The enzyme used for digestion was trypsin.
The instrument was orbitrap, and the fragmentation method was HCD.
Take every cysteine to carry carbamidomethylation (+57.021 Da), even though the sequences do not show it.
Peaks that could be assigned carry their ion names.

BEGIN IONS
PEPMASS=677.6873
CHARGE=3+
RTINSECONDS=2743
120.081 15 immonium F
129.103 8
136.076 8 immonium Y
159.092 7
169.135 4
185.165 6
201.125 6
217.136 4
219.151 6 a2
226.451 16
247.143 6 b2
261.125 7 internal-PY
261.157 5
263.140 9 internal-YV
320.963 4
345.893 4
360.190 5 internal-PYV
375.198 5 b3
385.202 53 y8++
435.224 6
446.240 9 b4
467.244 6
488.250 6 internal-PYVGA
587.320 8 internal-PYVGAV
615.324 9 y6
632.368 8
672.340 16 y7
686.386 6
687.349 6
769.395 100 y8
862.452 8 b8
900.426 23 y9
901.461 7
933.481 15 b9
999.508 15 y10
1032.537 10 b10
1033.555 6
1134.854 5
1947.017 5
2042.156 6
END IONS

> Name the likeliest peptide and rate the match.
VFQAPYVGAVVMPGGASQPR - very high, 99%

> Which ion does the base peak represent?
What appears at m/z 769.395 is y8, namely the last 8 residues (PGGASQPR), charge 1+.

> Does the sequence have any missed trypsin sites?
No, none.